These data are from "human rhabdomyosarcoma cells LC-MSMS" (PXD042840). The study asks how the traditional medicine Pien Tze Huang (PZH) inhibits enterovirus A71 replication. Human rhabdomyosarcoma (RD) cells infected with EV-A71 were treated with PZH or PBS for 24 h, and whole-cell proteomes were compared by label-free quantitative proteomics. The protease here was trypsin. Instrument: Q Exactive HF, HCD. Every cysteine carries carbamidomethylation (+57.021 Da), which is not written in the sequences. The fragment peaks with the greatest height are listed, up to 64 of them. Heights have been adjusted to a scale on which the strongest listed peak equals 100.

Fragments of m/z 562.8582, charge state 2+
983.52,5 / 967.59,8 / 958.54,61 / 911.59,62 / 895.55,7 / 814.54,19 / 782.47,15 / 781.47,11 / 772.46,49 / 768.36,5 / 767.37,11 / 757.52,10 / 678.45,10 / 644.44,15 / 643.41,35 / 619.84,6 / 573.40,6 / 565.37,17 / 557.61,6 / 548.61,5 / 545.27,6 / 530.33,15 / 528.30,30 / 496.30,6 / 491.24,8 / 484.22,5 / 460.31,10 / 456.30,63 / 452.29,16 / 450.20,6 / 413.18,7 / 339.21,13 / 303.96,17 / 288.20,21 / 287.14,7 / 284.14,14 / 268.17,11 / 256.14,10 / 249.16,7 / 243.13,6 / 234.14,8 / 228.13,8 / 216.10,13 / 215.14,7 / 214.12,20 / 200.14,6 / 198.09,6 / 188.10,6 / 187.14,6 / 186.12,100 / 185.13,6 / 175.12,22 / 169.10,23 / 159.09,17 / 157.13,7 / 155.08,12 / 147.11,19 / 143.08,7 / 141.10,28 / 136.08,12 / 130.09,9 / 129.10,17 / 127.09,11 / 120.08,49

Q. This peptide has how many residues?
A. 11 residues.

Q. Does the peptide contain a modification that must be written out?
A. Modifications to report: none.

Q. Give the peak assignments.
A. 147.11 is y1 +K, 234.14 is y2 +S, 460.31 is y4 +LL, 573.40 is y5 +I, 644.44 is y6 +A, 757.52 is y7 +L, 814.54 is y8 +G, 911.59 is y9 +P, 456.30 is y9²⁺, 214.12 is b2 +NV, 129.10 is y1-H2O, 130.09 is y1-NH3, 186.12 is a2, 268.17 is internal-PGL, 339.21 is internal-PGLA, 452.29 is internal-PGLAI, 565.37 is internal-PGLAIL

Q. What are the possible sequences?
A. NVPGLAILLSK (0.99)
Apparently also in the isolation window: APWELLELR (2+), giving 169.10 is b2, 175.12 is y1, 288.20 is y2, 484.22 is b4, 530.33 is y4, 643.41 is y5, 772.46 is y6, 958.54 is y7